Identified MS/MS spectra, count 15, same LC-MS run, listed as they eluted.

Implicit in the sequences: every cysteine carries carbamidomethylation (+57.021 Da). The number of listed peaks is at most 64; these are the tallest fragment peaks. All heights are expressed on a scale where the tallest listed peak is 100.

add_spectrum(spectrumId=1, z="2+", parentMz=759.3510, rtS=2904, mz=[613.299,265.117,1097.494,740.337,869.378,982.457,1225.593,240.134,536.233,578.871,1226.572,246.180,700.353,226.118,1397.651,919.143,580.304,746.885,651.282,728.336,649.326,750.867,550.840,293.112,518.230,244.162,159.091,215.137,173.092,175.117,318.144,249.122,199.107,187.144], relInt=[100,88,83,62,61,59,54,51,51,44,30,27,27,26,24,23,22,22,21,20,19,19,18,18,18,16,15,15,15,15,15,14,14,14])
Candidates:
#1 YEKDIECGGGYVK [0.99]
Share of listed intensity explained: 59%
Cleavages seen: 7 of 12
Labelled peaks:
- y2, 246.180
- a2, 265.117
- b2, 293.112
- b4-H2O, 518.230
- b4, 536.233
- y6, 580.304
- y11^2, 613.299
- b5, 649.326
- y7, 740.337
- y8, 869.378
- y9, 982.457
- y10, 1097.494
- y11, 1225.593

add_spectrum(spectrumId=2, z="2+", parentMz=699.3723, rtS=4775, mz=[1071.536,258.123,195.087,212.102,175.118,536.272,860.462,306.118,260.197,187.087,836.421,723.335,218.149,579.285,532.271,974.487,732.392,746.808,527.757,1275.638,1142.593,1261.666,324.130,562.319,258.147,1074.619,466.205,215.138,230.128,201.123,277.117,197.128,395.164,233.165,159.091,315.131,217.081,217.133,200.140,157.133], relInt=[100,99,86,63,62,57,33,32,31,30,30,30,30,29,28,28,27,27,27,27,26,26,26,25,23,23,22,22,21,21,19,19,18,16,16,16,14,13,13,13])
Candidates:
#1 HGEAALSGITSNIK [0.99]
Share of listed intensity explained: 28%
Cleavages seen: 8 of 13
Labelled peaks:
- b2, 195.087
- y2, 260.197
- b3-H2O, 306.118
- b3, 324.130
- b4, 395.164
- b5, 466.205
- y5, 562.319
- b6, 579.285
- b8, 723.335
- b9, 836.421
- y11, 1074.619

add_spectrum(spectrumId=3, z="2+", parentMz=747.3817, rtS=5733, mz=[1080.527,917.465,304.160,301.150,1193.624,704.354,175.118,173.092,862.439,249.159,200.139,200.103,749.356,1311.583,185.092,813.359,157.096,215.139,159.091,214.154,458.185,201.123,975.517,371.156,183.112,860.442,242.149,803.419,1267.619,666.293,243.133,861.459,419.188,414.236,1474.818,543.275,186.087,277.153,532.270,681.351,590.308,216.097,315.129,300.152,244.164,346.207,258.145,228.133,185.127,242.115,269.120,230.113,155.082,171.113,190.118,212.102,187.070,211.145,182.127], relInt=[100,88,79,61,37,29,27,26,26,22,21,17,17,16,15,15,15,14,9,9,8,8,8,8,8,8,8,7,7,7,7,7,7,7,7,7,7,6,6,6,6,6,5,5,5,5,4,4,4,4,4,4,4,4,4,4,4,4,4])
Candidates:
#1 TAQLYGGVTAIDER [0.99]
Share of listed intensity explained: 68%
Cleavages seen: 11 of 13
Labelled peaks:
- b2-H2O, 155.082
- internal GV, 157.096
- b2, 173.092
- y1, 175.118
- internal VT-H2O, 183.112
- internal AI, 185.127
- internal AQ, 200.103
- internal VT, 201.123
- internal QL-CO, 214.154
- internal QL, 242.149
- internal LY-CO, 249.159
- internal GVT, 258.145
- internal LY, 277.153
- internal AID, 300.152
- b3, 301.150
- y2, 304.160
- b4, 414.236
- y3, 419.188
- y4, 532.270
- y6, 704.354
- y7, 803.419
- y8, 860.442
- y9, 917.465
- y10, 1080.527
- y11, 1193.624

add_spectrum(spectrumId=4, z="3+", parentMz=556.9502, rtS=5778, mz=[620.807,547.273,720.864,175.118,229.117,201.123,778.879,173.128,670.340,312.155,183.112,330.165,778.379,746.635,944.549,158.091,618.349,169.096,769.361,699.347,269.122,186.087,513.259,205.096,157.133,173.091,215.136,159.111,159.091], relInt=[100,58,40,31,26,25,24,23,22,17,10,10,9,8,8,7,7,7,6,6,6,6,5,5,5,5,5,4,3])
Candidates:
#1 LDTVFGTMTRPSSTR [0.90]
Share of listed intensity explained: 60%
Cleavages seen: 5 of 14
Labelled peaks:
- y1-NH3, 158.091
- y1, 175.118
- a2, 201.123
- internal FG, 205.096
- b2, 229.117
- b3-H2O, 312.155
- b3, 330.165
- y11^2, 620.807
- y12^2, 670.340
- y13^2, 720.864
- y14^2, 778.379

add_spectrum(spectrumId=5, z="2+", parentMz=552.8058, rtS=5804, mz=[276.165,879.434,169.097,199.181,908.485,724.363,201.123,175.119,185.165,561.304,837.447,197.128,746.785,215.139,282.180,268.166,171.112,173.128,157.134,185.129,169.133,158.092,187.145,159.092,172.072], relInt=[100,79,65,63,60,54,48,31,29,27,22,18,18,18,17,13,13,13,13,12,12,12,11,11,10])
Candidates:
#1 VPALYGIDTR [0.99]
Share of listed intensity explained: 61%
Cleavages seen: 6 of 9
Labelled peaks:
- internal AL-CO, 157.134
- y1-NH3, 158.092
- internal PA, 169.097
- a2, 169.133
- internal GI, 171.112
- y1, 175.119
- internal AL, 185.129
- b2, 197.128
- b3, 268.166
- y2, 276.165
- internal PAL, 282.180
- y5, 561.304
- y6, 724.363
- y7, 837.447
- y8, 908.485

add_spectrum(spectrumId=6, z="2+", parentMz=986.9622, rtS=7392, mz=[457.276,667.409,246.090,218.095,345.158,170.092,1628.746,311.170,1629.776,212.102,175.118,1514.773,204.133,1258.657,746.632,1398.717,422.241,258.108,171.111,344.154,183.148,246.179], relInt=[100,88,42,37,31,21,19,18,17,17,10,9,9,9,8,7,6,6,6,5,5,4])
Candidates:
#1 NMVDDSGTDEEIPLPNVK [0.90]
Share of listed intensity explained: 78%
Cleavages seen: 6 of 17
Labelled peaks:
- internal PN, 212.102
- a2, 218.095
- b2, 246.090
- y2, 246.179
- internal PNV, 311.170
- b3, 345.158
- internal PLPN, 422.241
- y4, 457.276
- y6, 667.409
- y13, 1398.717
- y15, 1628.746

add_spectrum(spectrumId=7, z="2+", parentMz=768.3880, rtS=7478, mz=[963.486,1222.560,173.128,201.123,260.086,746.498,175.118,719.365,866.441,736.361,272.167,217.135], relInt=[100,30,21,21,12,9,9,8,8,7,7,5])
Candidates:
#1 LSISGDPFTVNETR [0.90]
Share of listed intensity explained: 88%
Cleavages seen: 6 of 13
Labelled peaks:
- a2, 173.128
- y1, 175.118
- b2, 201.123
- internal SGD, 260.086
- y6, 719.365
- y7, 866.441
- y8, 963.486
- y11, 1222.560

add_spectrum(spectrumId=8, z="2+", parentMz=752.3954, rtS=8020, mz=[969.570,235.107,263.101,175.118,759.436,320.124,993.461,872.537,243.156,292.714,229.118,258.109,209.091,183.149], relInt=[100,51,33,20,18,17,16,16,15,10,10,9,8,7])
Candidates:
#1 DFGSQPISEALIAR [0.90]
Share of listed intensity explained: 72%
Cleavages seen: 5 of 13
Labelled peaks:
- y1, 175.118
- a2, 235.107
- b2, 263.101
- b3, 320.124
- y7, 759.436
- y9, 969.570

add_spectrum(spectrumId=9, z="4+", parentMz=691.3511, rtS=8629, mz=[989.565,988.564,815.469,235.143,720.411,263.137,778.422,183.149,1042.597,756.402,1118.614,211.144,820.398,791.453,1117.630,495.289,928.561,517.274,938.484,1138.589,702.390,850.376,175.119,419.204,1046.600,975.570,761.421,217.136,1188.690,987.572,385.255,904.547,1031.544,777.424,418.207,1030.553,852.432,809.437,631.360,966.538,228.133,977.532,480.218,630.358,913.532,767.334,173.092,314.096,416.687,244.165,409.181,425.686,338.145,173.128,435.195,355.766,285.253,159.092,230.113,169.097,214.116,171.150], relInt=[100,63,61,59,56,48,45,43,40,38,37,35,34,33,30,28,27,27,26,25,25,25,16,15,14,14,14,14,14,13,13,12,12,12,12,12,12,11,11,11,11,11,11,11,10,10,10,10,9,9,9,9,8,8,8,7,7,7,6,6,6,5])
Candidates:
#1 AEHAASAETAYTAATQAAAALAPTHPIR [0.90]
Share of listed intensity explained: 22%
Cleavages seen: 13 of 27
Labelled peaks:
- a2, 173.092
- y1, 175.119
- internal AAA, 214.116
- internal AAS, 230.113
- b3, 338.145
- y3, 385.255
- b4, 409.181
- b9-H2O^2, 425.686
- b5, 480.218
- y6, 720.411
- b8, 767.334
- y7, 791.453
- b9-H2O, 850.376
- y8, 904.547
- y9, 975.570
- y10, 1046.600
- y11, 1117.630
- y12, 1188.690

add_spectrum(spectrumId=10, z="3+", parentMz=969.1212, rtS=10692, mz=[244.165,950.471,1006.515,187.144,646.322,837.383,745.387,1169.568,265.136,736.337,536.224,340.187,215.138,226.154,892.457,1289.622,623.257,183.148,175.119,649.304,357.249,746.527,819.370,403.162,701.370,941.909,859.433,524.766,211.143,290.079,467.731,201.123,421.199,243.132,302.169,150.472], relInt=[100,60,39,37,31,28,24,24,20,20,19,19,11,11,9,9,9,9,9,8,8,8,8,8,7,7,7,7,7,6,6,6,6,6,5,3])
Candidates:
#1 TISPWHDIPLEAGDGM(ox)YNFVCEIPK [0.90]
Share of listed intensity explained: 75%
Cleavages seen: 10 of 24
Labelled peaks:
- internal IP-CO, 183.148
- a2, 187.144
- internal IS, 201.123
- internal IP, 211.143
- b2, 215.138
- y2-H2O, 226.154
- internal LE, 243.132
- y2, 244.165
- internal CE, 290.079
- b3, 302.169
- internal PLE, 340.187
- y3, 357.249
- internal CEI, 403.162
- internal PWH, 421.199
- internal PWHD, 536.224
- y5, 646.322
- internal PWHDI, 649.304
- y6, 745.387
- b7-H2O, 819.370
- b7, 837.383
- y7, 892.457
- b8, 950.471
- y9, 1169.568

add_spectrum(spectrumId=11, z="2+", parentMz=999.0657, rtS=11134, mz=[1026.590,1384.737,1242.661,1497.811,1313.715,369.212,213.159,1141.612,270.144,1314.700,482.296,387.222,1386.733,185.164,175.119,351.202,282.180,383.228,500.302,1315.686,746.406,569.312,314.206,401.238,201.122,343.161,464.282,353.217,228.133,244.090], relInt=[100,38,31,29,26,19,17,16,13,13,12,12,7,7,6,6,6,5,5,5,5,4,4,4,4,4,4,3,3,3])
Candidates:
#1 VLSSIIAATDPSLLAQIER [0.99]
Share of listed intensity explained: 82%
Cleavages seen: 9 of 18
Labelled peaks:
- y1, 175.119
- a2, 185.164
- internal LS, 201.122
- b2, 213.159
- b3-H2O, 282.180
- internal SII, 314.206
- b4-H2O, 369.212
- b4, 387.222
- internal LSSI, 401.238
- b5-H2O, 482.296
- b5, 500.302
- y9, 1026.590
- y10, 1141.612
- y11, 1242.661
- y12, 1313.715
- y13, 1384.737
- y14, 1497.811

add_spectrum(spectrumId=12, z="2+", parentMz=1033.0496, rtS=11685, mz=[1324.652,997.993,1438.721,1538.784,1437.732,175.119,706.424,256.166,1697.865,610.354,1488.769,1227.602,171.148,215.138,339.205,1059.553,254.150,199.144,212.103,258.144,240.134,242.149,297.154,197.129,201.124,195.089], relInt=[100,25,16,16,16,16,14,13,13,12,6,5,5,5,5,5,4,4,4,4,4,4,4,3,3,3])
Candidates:
#1 VVGLSATLPNYEDVATFLR [0.90]
Share of listed intensity explained: 73%
Cleavages seen: 8 of 18
Labelled peaks:
- a2, 171.148
- y1, 175.119
- internal TL-H2O, 197.129
- b2, 199.144
- internal LS, 201.124
- internal PN, 212.103
- internal TL, 215.138
- internal GLS-H2O, 240.134
- b3, 256.166
- internal GLS, 258.144
- b7-H2O, 610.354
- y6, 706.424
- y10, 1227.602
- y11, 1324.652
- y12, 1437.732
- y13, 1538.784

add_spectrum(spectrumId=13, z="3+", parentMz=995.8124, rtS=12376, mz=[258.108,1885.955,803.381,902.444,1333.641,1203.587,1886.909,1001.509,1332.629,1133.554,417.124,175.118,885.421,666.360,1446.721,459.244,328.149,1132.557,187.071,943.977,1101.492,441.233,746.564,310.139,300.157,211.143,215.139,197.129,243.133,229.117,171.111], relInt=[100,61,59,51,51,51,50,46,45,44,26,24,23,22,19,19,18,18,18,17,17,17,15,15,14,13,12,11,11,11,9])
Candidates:
#1 AGEIDVDADDVPTELLEAMVVTNEHFR [0.90]
Share of listed intensity explained: 76%
Cleavages seen: 10 of 26
Labelled peaks:
- y1, 175.118
- internal GE, 187.071
- internal VP, 197.129
- internal EI-CO, 215.139
- internal ID, 229.117
- internal EI, 243.133
- b3, 258.108
- internal PTE-H2O, 310.139
- internal PTE, 328.149
- internal DADD, 417.124
- y3-H2O, 441.233
- y3, 459.244
- y6, 803.381
- y7-NH3, 885.421
- y7, 902.444
- y8, 1001.509
- y9, 1132.557
- y10, 1203.587
- y11, 1332.629
- y11 iso1, 1333.641
- y16, 1885.955

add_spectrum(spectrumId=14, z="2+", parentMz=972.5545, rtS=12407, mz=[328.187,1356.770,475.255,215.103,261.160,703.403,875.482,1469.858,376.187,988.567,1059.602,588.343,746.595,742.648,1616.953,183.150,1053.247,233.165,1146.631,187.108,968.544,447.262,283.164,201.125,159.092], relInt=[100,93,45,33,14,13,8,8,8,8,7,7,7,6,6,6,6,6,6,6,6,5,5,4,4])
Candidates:
#1 DVIFLPLSALTATNVLEK [0.99]
Share of listed intensity explained: 87%
Cleavages seen: 9 of 17
Labelled peaks:
- a2, 187.108
- internal LS, 201.125
- b2, 215.103
- internal IF-CO, 233.165
- internal IF, 261.160
- b3, 328.187
- a4, 447.262
- b4, 475.255
- b5, 588.343
- y6, 703.403
- y8, 875.482
- y9, 988.567
- y10, 1059.602
- y11, 1146.631
- y13, 1356.770
- y14, 1469.858

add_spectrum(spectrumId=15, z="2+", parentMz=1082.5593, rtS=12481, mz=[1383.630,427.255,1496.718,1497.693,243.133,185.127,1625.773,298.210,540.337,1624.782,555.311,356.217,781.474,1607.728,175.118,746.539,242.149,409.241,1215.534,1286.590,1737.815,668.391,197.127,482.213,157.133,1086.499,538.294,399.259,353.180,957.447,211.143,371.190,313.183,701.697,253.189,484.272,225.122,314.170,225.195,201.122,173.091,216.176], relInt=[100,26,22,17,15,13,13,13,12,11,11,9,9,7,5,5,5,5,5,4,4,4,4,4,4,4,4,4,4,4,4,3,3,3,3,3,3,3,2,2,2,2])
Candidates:
#1 ALLELQLPAEELYQAFCR [0.99]
Share of listed intensity explained: 82%
Cleavages seen: 12 of 17
Labelled peaks:
- a2, 157.133
- y1, 175.118
- b2, 185.127
- internal LP, 211.143
- internal LE-H2O, 225.122
- internal LQ, 242.149
- internal LE, 243.133
- b3, 298.210
- internal ELQ-H2O, 353.180
- internal LLE, 356.217
- internal ELQ, 371.190
- a4, 399.259
- b4-H2O, 409.241
- b4, 427.255
- y3, 482.213
- internal LELQ, 484.272
- b5, 540.337
- b6, 668.391
- b7, 781.474
- y7, 957.447
- y8, 1086.499
- y9, 1215.534
- y10, 1286.590
- y11, 1383.630
- y12, 1496.718
- y13-NH3, 1607.728
- y13, 1624.782
- y13 iso1, 1625.773

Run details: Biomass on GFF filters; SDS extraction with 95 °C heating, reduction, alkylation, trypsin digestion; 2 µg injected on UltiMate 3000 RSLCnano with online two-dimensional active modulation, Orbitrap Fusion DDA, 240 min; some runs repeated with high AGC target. Conditions of this sample: organism: marine phytoplankton community (marine metagenome); material: seawater particulate biomass on GFF filter; setting: coastal Antarctic surface ocean, shipboard incubation. Proteolysis was carried out with trypsin. The peptides were measured on Orbitrap Fusion.